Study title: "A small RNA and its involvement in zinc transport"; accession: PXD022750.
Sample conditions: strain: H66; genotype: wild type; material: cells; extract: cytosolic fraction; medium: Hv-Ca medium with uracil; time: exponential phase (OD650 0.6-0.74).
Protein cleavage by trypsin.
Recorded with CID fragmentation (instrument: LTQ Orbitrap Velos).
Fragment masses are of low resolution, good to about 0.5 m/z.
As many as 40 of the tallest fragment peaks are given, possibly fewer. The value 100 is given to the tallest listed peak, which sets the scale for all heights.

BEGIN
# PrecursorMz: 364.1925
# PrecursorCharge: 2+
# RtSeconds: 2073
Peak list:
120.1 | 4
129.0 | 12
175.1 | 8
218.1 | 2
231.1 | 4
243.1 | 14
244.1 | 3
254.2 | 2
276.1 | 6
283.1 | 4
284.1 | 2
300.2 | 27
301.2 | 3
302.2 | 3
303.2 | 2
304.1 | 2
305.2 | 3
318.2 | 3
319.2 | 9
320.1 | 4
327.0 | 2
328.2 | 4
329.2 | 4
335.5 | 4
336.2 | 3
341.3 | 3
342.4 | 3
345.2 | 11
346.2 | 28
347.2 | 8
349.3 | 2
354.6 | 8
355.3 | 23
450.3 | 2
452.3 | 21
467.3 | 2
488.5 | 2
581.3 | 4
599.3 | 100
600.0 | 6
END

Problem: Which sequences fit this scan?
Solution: {"GAFSFAK": "99%"}

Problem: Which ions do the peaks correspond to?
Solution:
| m/z | ion |
|---|---|
| 218.1 | y(2) |
| 452.3 | y(4) |
| 599.3 | y(5) |
| 300.2 | y(5)²⁺ |
| 129.0 | b(2) |
| 276.1 | b(3) |
| 345.2 | b(4)-H2O |
| 346.2 | b(4)-NH3 |
| 355.3 | precursor-H2O²⁺ |
| 120.1 | imm(F) |

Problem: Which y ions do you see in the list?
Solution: y2, y4 and y5.

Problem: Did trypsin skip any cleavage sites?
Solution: The peptide contains none.